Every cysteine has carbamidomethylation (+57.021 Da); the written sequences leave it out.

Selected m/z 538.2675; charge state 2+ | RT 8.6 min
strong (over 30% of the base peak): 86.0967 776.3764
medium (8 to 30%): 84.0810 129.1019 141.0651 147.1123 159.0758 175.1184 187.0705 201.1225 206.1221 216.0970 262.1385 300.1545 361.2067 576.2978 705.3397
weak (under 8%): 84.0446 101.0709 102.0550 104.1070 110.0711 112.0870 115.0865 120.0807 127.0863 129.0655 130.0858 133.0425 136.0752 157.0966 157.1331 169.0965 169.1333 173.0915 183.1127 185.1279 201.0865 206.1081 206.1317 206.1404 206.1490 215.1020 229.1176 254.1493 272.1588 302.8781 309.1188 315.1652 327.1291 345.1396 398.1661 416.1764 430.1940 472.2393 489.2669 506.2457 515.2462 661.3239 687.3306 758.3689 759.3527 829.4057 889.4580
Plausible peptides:
* ADIAESQVN[Deamidated]K [near certain, 99%]
Mods: deamidation on N9 | Calculated mass: 1074.5193 Da | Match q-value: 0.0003 | Neutral mass: 1074.520 Da
Interpreted peaks:
84.0446,E-H2O immonium
84.0810,K-NH3 immonium
86.0967,L/I immonium
101.0709,Q immonium
102.0550,E immonium
129.1019,y1-H2O
130.0858,y1-NH3
147.1123,y1
157.1331,int IA-CO
159.0758,a2
173.0915,int AE-CO
185.1279,int IA
187.0705,b2
201.0865,int AE
201.1225,int DI-CO
215.1020,int VN[Deamidated]
216.0970,int SQ
229.1176,int DI
262.1385,y2
272.1588,a3
300.1545,b3
315.1652,int SQV
327.1291,int ESQ-H2O
345.1396,int ESQ
361.2067,y3
416.1764,int AESQ
430.1940,int SQVN[Deamidated]
472.2393,y4-NH3
489.2669,y4
576.2978,y5
687.3306,y6-H2O
705.3397,y6
758.3689,y7-H2O
759.3527,y7-NH3
776.3764,y7
889.4580,y8

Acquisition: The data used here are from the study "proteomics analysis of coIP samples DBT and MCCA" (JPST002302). Species of origin: Mus musculus. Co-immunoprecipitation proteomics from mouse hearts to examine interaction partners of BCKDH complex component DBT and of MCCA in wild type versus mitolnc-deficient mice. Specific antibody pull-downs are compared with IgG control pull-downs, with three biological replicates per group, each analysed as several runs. Protein cleavage by trypsin. Recorded with HCD fragmentation (instrument: Q Exactive).